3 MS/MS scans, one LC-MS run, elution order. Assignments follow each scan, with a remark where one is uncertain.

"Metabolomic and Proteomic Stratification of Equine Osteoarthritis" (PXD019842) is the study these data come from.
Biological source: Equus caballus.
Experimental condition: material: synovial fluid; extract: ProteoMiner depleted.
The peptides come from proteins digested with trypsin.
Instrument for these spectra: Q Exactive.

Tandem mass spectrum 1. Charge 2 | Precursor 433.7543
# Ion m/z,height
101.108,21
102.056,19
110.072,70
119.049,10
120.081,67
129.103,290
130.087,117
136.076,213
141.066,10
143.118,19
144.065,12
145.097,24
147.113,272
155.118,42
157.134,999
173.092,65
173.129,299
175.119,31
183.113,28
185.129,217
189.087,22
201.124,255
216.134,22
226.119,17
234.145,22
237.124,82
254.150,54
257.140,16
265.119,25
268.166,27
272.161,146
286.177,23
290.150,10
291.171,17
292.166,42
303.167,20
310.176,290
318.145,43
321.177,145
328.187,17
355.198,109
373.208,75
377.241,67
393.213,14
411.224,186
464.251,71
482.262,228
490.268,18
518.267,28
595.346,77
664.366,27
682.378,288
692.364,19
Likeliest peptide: ALSIATYK
Probability: 0.99
Theoretical neutral mass: 865.4909 Da
Intensity explained: 84%
Measured neutral mass: 865.494 Da
Order not shown by the fragments: A1-L2
Annotation: 147.11 is y1, 310.18 is y2, 411.22 is y3, 482.26 is y4, 595.35 is y5, 682.38 is y6, 185.13 is b2, 272.16 is b3, 129.10 is y1-H2O, 130.09 is y1-NH3, 292.17 is y2-H2O, 393.21 is y3-H2O, 464.25 is y4-H2O, 664.37 is y6-H2O, 254.15 is b3-H2O, 157.13 is a2, 145.10 is int. AT-CO, 173.09 is int. AT, 173.13 is int. LS-CO, 183.11 is int. LS-H2O, 201.12 is int. LS, 237.12 is int. TY-CO, 265.12 is int. TY, 268.17 is int. IAT-H2O, 286.18 is int. IAT, 373.21 is int. SIAT, 101.11 is Imm-K, 136.08 is Imm-Y

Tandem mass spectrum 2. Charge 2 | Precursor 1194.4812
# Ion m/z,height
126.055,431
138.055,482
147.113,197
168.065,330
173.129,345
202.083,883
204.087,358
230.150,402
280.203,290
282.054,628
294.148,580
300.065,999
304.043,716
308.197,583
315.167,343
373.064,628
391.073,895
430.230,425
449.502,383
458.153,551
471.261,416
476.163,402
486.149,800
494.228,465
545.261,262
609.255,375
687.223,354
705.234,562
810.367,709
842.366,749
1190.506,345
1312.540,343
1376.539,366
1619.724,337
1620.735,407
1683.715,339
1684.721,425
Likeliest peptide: C(+39.99)C(+57.02)SINSPPLYC(+57.02)DSEIDAEM(+15.99)K
Probability: 0.40
Competing matches: something else 0.60
Measured neutral mass: 2386.948 Da
Annotation: 147.11 is y1, 294.15 is y2, 494.23 is y4, 609.26 is y5, 1376.54 is y11, 1683.72 is y14, 842.37 is y14++, 304.04 is b2, 391.07 is b3, 705.23 is b6, 230.15 is y2-CH4SO, 430.23 is y4-CH4SO, 545.26 is y5-CH4SO, 1312.54 is y11-CH4SO, 1619.72 is y14-CH4SO, 810.37 is y14-CH4SO++, 373.06 is b3-H2O, 486.15 is b4-H2O, 687.22 is b6-H2O, 308.20 is int. PPL, 315.17 is int. SIN, 471.26 is int. PPLY, 1620.74 is y14-CH4SO iso1, 1684.72 is y14 iso1

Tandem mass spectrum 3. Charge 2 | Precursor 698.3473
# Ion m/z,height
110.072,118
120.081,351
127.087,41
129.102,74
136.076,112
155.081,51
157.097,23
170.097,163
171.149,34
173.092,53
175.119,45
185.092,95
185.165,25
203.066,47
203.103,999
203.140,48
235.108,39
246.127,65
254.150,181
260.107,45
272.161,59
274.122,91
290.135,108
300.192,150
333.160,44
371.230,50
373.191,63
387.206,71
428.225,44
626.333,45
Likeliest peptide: ATVVC(+57.02)LISDFSPS
Probability: 0.90
Theoretical neutral mass: 1394.6752 Da
Intensity explained: 77%
Measured neutral mass: 1394.680 Da
Order not shown by the fragments: A1-T2, C5-F10, P12-S13
Annotation: 203.10 is y2, 290.14 is y3, 173.09 is b2, 272.16 is b3, 371.23 is b4, 185.09 is y2-H2O, 155.08 is b2-H2O, 254.15 is b3-H2O, 626.33 is b6-H2O, 203.07 is int. SD, 235.11 is int. FS, 246.13 is int. C(+57.02)L-CO, 260.11 is int. VC(+57.02), 274.12 is int. C(+57.02)L, 300.19 is int. TVV, 373.19 is int. VC(+57.02)L, 387.21 is int. C(+57.02)LI, 120.08 is Imm-F